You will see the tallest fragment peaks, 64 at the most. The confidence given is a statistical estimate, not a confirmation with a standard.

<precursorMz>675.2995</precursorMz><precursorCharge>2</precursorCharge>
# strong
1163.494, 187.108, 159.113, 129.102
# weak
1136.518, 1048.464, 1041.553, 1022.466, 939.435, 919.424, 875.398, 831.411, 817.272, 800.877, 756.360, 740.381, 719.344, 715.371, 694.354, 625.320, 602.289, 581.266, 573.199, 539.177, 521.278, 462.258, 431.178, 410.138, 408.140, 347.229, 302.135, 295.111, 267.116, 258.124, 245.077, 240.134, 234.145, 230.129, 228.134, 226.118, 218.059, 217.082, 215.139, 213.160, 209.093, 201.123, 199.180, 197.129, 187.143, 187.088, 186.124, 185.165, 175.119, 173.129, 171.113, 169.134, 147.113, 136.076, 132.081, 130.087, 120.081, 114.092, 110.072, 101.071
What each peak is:
147.11 y1 +K
234.15 y2 +S
347.23 y3 +I
462.26 y4 +D
625.32 y5 +Y
756.36 y6 +M
919.42 y7 +Y
1048.46 y8 +E
1163.49 y9 +D
187.11 b2 +SV
302.14 b3 +D
431.18 b4 +E
129.10 y1-H2O
130.09 y1-NH3
159.11 a2
173.13 IS-CO internal
201.12 IS internal
217.08 DE-CO internal
245.08 DE internal
267.12 YM-CO internal
295.11 YM internal
408.14 DEY internal
410.14 MYD internal
573.20 YMYD internal
136.08 Y immonium
What it could be:
1) SVDEYMYDISK 99%
Error: -0.9 ppm | Explained intensity: 67% | Cleavages seen: 9 of 10 | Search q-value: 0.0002 | Neutral mass: 1348.584 Da

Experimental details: Cleavage enzyme: trypsin.